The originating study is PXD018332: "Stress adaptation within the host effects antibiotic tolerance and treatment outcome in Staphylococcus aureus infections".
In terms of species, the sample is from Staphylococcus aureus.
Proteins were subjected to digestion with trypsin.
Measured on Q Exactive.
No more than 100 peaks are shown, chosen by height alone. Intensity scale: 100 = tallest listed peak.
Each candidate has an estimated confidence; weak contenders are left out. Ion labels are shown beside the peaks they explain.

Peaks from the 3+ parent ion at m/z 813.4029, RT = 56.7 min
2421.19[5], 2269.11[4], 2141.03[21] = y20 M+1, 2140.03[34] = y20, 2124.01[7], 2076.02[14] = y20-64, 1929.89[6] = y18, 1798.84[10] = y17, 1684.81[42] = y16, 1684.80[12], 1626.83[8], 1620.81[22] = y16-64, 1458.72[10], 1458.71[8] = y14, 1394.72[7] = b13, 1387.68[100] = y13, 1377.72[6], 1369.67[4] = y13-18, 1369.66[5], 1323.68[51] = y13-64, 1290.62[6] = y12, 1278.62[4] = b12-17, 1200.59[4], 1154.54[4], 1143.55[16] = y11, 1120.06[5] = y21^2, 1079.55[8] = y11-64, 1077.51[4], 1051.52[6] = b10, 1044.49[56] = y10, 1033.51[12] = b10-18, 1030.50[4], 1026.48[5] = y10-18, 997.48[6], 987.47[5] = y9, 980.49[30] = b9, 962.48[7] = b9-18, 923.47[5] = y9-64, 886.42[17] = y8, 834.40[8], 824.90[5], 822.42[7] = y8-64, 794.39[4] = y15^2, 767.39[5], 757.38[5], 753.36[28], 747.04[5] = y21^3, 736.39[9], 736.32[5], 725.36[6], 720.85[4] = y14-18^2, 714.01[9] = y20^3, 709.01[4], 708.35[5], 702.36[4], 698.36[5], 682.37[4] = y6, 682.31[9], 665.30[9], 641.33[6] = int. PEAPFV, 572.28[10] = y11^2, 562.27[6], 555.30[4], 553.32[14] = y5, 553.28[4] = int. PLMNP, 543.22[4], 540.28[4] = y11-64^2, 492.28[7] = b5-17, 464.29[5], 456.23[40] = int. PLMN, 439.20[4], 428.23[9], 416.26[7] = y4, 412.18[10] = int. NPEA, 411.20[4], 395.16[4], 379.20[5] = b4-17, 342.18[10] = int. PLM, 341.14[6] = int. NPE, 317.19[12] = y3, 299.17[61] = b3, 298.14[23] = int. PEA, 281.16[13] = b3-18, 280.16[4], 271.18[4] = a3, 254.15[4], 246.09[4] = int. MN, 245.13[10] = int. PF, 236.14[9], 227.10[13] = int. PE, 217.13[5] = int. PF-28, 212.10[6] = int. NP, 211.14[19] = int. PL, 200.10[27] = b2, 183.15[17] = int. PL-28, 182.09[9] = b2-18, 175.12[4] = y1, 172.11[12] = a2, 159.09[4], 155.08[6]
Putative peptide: QAVPLMNPEAPFVGTGM(ox)EHVAAR (near certain)
Mods: oxidation on M17 | Elemental formula: C106H168N30O32S2 | Theoretical neutral mass: 2437.1882 Da | Precursor mass error: -0.6 ppm | Cleavages seen: 18 of 22 | Taxon: Staphylococcus aureus | Observed mass: 2437.187 Da